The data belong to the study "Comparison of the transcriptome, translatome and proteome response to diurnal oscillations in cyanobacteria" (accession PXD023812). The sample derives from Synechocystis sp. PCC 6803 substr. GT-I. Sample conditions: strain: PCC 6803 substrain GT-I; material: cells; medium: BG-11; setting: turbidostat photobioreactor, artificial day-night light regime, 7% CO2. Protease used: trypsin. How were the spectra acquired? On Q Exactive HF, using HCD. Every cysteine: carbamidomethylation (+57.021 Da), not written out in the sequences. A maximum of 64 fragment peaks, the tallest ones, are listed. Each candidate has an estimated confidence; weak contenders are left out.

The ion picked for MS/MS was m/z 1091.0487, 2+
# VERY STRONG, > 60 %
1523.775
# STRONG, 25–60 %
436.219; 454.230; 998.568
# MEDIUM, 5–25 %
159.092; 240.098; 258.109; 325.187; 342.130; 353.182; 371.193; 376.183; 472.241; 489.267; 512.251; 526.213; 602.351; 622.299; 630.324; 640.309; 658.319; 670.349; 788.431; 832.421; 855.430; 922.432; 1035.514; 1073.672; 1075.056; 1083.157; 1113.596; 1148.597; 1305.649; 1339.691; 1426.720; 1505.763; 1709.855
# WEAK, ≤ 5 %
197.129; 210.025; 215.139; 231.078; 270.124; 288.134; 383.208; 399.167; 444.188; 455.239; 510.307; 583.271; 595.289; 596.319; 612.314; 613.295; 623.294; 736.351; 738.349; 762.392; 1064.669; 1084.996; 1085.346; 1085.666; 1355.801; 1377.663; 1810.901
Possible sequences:
  EQLTWPSPEDPLWIIGGDK: 0.99
Elemental formula: C101H149N23O31
Calculated mass: 2180.0790 Da
Intensity explained: 72%
Bonds covered: 12 of 18
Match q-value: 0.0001
Source protein: Sll0148 protein (sll0148, P74453)
Protein's organism: Synechocystis sp.
Precursor neutral mass: 2180.083 Da
Peaks accounted for: y4 376.183; y5 489.267; y6 602.351; y7 788.431; y9 998.568; y10 1113.596; y12 1339.691; y12++ 670.349; y13 1426.720; y14 1523.775; y14++ 762.392; y15 1709.855; y15++ 855.430; y16 1810.901; b2 258.109; b3 371.193; b4 472.241; b5 658.319; y14-H2O 1505.763; b2-H2O 240.098; b3-H2O 353.182; b4-H2O 454.230; b5-H2O 640.309; b6-NH3 738.349; b8-NH3 922.432; a5 630.324; LT-H2O internal 197.129; LT internal 215.139; TW-H2O internal 270.124; TW internal 288.134; PED internal 342.130; PLWI internal 510.307; DPLW internal 512.251; PSPED internal 526.213; immonium W 159.092